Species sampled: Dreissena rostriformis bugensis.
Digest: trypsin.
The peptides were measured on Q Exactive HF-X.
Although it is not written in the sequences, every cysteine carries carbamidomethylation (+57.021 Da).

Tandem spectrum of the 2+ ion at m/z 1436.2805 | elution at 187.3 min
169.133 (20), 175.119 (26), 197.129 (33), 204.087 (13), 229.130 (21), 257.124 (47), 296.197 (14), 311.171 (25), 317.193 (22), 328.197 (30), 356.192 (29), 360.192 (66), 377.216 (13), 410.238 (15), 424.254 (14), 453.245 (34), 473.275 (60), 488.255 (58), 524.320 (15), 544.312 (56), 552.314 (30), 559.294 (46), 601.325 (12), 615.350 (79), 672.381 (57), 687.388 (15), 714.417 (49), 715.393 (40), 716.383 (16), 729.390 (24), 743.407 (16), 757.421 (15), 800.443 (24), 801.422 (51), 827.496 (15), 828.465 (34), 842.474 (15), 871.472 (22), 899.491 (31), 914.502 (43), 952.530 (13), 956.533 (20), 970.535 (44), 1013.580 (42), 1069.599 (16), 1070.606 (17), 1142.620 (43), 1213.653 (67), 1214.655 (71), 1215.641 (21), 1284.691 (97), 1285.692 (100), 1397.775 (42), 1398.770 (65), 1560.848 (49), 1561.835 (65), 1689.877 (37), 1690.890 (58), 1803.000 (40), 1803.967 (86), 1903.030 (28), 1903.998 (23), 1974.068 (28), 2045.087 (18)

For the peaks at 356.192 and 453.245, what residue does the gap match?
The spacing comes out at 97.053. That corresponds to proline (P), residue mass 97.053.

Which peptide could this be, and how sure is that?
VGAGAPVYLAAVLEYLAAEVLELAGNAAR [99%]

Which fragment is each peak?
y25-17^2 1285.69; y13 1284.69; int(PVYLAA) 615.35; y12 M+1 1214.66; y12 1213.65; int(PVY) 360.19; y14 M+1 1398.77; int(PVYL) 473.28; y16 M+1 1690.89; y5 488.26; y7 672.38; int(PVYLA) 544.31; y8 801.42; y15 1560.85; int(NAA) 257.12; y6 559.29; b11 970.54; y11 1142.62; y9 914.50; y14 1397.78; y10 1013.58; y16 1689.88; b6 453.25; b9 828.47; int(PV) 197.13; b10 899.49; a5 328.20; b7 552.31; b5 356.19; y1 175.12; y3 317.19; y2-17 229.13; int(PV-28) 169.13; b12 M+1 1070.61; b12 1069.60; a7 524.32; b11-18 952.53

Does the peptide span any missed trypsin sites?
None were missed.

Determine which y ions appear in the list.
y1, y3, y5, y6, y7, y8, y9, y10, y11, y12, y13, y14, y15 and y16.

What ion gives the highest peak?
The annotation at m/z 1285.692 is y25-17^2, which stands for the last 25 residues (APVYLAAVLEYLAAEVLELAGNAAR), charge 2+ after loss of ammonia.

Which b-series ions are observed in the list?
b5, b6, b7, b9, b10, b11 and b12.